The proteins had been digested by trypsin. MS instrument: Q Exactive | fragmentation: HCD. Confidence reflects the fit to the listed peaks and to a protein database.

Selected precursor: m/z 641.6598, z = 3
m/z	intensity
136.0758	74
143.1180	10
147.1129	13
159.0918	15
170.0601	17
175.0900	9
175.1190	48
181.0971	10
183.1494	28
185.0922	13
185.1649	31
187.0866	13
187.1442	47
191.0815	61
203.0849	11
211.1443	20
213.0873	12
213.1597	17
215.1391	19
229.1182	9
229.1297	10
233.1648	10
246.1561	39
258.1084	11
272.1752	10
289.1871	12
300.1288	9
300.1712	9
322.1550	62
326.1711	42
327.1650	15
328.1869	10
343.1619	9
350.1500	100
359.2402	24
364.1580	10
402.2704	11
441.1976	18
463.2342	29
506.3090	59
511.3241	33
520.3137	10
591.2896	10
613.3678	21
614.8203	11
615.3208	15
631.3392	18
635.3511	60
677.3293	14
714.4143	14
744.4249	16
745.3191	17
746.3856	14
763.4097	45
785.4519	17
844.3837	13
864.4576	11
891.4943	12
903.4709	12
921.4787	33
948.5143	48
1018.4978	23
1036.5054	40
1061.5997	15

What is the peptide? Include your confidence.
- YWLVDPLDGTQEFIAR - 0.99

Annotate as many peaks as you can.
ion	m/z
b2	350.1500
immonium Y	136.0758
a2	322.1550
y5	635.3511
y4	506.3090
y1	175.1190
y6	763.4097
internal DPL	326.1711
y9	1036.5054
y2	246.1561
y8	921.4787
internal LV-CO	185.1649
b3	463.2342
internal PL-CO	183.1494
y3	359.2402
y9-H2O	1018.4978
internal PL	211.1443
internal DPLD	441.1976
internal LV	213.1597
y11-H2O^2 M+1	615.3208
immonium W	159.0918
y6-NH3	746.3856
b5	677.3293
internal DP-CO	185.0922
internal DP	213.0873
y8-H2O	903.4709
y11-H2O^2	614.8203
internal QE	258.1084
y7	864.4576
y2-NH3	229.1297
internal WL-CO	272.1752
internal LVD	328.1869
internal LD	229.1182
internal WL	300.1712

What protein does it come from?
3'(2'),5'-bisphosphate nucleotidase CysQ (cysQ, B6ENV9), residues 86 to 101.